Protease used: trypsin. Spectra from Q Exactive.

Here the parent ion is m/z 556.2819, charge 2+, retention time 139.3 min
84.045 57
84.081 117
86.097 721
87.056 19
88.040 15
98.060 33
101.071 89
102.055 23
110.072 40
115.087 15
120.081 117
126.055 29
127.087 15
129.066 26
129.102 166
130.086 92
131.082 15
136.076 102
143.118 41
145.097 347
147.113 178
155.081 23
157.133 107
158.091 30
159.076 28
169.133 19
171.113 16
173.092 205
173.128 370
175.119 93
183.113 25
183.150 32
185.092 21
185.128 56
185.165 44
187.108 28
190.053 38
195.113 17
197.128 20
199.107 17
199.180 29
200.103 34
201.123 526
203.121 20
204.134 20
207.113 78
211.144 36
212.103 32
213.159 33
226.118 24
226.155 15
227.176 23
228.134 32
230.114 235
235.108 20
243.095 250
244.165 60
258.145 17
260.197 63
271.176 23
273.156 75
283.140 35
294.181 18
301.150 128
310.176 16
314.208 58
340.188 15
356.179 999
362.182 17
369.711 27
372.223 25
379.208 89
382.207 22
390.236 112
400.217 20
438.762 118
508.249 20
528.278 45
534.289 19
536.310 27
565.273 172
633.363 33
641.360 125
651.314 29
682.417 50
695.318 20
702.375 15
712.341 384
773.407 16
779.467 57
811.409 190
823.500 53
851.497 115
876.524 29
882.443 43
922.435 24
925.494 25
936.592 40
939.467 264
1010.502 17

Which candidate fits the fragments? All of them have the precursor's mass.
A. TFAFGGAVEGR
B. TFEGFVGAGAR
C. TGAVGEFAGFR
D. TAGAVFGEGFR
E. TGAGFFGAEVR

D, peptide TAGAVFGEGFR. How many b and y ions match? 2 for A, 2 for B, 6 for C, 14 for D and 5 for E.

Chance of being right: 99%
Labelled peaks: 84.045 Imm-E-H2O; 102.055 Imm-E; 120.081 Imm-F; 145.097 a2; 155.081 b2-H2O; 158.091 y1-NH3; 173.092 b2; 175.119 y1; 200.103 internal AGA; 212.103 b3-H2O; 228.134 internal GAV; 230.114 b3; 273.156 a4; 283.140 y5 2+; 301.150 b4; 362.182 y3-NH3; 372.223 a5; 379.208 y3; 382.207 b5-H2O; 400.217 b5; 508.249 y4; 565.273 y5; 695.318 y6-NH3; 712.341 y6; 811.409 y7; 882.443 y8; 922.435 y9-NH3; 939.467 y9; 1010.502 y10